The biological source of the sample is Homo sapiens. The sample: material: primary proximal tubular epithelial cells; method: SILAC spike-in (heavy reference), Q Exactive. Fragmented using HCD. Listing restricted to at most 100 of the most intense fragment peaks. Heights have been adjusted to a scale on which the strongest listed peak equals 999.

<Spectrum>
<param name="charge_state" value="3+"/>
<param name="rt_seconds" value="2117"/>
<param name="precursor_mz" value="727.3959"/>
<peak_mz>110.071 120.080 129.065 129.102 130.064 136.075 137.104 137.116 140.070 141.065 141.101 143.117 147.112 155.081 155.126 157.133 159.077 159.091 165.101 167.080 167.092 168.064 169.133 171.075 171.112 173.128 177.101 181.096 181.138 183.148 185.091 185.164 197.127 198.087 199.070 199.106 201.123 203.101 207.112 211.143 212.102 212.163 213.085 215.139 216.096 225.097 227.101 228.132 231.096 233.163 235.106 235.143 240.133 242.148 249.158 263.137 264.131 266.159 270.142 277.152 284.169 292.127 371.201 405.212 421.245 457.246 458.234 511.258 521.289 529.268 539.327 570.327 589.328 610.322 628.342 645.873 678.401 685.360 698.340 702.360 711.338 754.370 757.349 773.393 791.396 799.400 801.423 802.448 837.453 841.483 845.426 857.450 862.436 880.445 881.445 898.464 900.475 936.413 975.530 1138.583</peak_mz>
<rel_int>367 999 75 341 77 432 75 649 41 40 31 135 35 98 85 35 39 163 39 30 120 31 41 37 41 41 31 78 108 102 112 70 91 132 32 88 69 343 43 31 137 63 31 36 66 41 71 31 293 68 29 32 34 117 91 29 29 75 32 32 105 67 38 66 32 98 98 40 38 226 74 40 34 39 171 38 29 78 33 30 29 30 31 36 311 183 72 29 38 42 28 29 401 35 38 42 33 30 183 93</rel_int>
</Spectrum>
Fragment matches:
147.112 y1 +K
284.169 y2 +H
371.201 y3 +S
458.234 y4 +S
529.268 y5 +A
628.342 y6 +V
791.396 y7 +Y
862.436 y8 +A
975.530 y9 +L
1138.583 y10 +Y
231.096 b2 +TE
129.102 y1-H2O
266.159 y2-H2O
177.101 y3-H2O++
511.258 y5-H2O
610.322 y6-H2O
773.393 y7-H2O
845.426 y8-NH3
213.085 b2-H2O
685.360 b6-NH3
203.101 a2
405.212 internal-IQY
110.071 Imm-H
136.075 Imm-Y
Plausible peptides:
1. TENTKKVIQYLAYVASSHK (confidence 99%)
Mods: none
Molecular formula: C98H158N26O30
Calculated mass: 2179.1637 Da
Matched intensity: 39%
Protein: Myosin-9 (MYH9, P35579)
Organism: Homo sapiens
Neutral mass: 2179.166 Da
Stretches of unproven order: T1-E2, N3-Q9